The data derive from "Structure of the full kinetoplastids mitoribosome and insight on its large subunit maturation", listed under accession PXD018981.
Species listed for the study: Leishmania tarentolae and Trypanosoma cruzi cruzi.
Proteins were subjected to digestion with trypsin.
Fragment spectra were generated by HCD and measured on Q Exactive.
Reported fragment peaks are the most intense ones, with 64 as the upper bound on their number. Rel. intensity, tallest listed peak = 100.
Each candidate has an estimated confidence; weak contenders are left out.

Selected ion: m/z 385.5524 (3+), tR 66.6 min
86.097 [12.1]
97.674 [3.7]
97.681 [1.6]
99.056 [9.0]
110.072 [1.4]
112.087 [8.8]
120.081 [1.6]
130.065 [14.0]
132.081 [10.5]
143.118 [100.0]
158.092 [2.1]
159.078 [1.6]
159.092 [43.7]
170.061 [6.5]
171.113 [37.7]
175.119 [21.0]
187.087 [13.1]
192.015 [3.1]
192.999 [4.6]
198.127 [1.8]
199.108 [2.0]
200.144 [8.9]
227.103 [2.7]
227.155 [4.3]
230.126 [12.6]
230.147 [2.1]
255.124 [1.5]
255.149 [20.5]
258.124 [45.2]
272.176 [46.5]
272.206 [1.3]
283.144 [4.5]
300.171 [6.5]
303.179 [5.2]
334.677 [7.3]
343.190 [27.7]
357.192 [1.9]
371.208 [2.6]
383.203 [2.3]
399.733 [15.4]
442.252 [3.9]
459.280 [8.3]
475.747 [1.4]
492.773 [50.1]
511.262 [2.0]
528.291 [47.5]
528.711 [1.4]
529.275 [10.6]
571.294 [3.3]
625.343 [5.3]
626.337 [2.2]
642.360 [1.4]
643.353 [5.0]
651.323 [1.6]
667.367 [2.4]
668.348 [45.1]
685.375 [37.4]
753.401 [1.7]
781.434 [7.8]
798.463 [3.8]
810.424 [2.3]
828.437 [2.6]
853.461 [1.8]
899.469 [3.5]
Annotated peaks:
175.119 → y1
303.179 → y2
459.280 → y3
685.375 → y5
343.190 → y5(2+)
798.463 → y6
399.733 → y6(2+)
492.773 → y7(2+)
528.291 → y8(2+)
171.113 → b2
357.192 → b3
158.092 → y1-17
442.252 → y3-17
571.294 → y4-17
667.367 → y5-18
668.348 → y5-17
334.677 → y5-17(2+)
781.434 → y6-17
143.118 → a2
199.108 → int(PE-28)
227.103 → int(PE)
258.124 → int(AW)
272.176 → int(WL-28)
300.171 → int(WL)
371.208 → int(AWL)
383.203 → int(PER)
511.262 → int(PERQ)
86.097 → imm L/I
112.087 → imm R-17
159.092 → imm W
Best candidate: VAWLPERQR, almost certain
Modifications: none; Calculated monoisotopic mass: 1153.6356 Da; Precursor mass error: -0.2 ppm; Intensity explained: 78%; Backbone bonds with an ion: 7 of 8; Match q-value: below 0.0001; Protein: Uncharacterized protein (LtaPh_1507700, A0A640KDV4); Organism: Leishmania tarentolae; Residues the ladder does not order: P5-E6